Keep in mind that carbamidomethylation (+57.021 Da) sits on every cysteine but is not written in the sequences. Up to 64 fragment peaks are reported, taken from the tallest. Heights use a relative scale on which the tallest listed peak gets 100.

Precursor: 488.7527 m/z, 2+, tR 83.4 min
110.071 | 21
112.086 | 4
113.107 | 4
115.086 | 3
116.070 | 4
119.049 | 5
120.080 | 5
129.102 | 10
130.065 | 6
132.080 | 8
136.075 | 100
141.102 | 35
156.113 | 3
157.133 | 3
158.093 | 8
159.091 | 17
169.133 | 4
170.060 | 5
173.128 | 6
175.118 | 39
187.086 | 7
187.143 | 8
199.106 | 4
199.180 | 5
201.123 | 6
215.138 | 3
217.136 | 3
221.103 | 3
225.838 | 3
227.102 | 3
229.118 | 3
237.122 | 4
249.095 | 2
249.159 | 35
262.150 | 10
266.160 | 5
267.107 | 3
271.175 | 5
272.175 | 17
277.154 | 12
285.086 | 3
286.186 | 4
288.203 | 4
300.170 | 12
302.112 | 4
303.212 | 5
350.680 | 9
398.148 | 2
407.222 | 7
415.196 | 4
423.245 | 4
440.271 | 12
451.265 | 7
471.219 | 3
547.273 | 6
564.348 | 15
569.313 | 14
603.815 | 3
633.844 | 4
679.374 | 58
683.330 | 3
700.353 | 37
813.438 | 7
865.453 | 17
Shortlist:
- YLMEHKR 0.99
Modifications: none | Monoisotopic mass: 975.4960 Da | Mass error: -5.3 ppm | Share of listed intensity explained: 50% | Bonds covered: 6 of 6
Peak labels: 175.118 y1 | 303.212 y2 | 440.271 y3 | 569.313 y4 | 700.353 y5 | 350.680 y5++ | 813.438 y6 | 407.222 y6++ | 277.154 b2 | 158.093 y1-NH3 | 286.186 y2-NH3 | 423.245 y3-NH3 | 683.330 y5-NH3 | 249.159 a2 | 249.095 internal-EH-H2O | 266.160 internal-HK | 267.107 internal-EH | 398.148 internal-MEH | 110.071 imm(H) | 112.086 imm(R-NH3) | 136.075 imm(Y)

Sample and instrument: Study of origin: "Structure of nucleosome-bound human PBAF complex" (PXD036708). Taxon: Homo sapiens. Digested with trypsin. Acquisition: HCD on Q Exactive.